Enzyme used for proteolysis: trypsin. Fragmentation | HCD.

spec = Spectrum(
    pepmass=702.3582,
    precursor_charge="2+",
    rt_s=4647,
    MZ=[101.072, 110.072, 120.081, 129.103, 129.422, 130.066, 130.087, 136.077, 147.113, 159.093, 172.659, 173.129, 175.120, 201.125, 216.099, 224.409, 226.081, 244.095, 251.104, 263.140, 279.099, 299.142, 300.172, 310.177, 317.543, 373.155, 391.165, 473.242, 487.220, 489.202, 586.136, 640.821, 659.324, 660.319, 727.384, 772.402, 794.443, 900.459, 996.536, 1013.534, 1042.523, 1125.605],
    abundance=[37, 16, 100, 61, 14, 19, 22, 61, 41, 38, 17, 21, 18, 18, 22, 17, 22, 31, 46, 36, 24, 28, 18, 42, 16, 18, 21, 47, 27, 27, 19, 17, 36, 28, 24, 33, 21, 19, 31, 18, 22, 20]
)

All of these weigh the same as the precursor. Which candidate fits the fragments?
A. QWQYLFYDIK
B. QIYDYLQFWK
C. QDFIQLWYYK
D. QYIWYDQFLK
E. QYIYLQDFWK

Choice C (QDFIQLWYYK).

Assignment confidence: very strong, 99%
Annotation: immonium F at 120.081 | immonium Y at 136.077 | y1-H2O at 129.103 | y3 at 473.242 | y2 at 310.177 | y1 at 147.113 | immonium W at 159.093 | a1 at 101.072 | y4 at 659.324 | y5 at 772.402 | b2 at 244.095 | y7-NH3 at 996.536 | b4-NH3 at 487.220 | b6-H2O at 727.384 | a2 at 216.099 | y1-NH3 at 130.087 | b2-H2O at 226.081 | b3 at 391.165 | y6 at 900.459 | int. LW at 300.172 | b3-H2O at 373.155 | y7 at 1013.534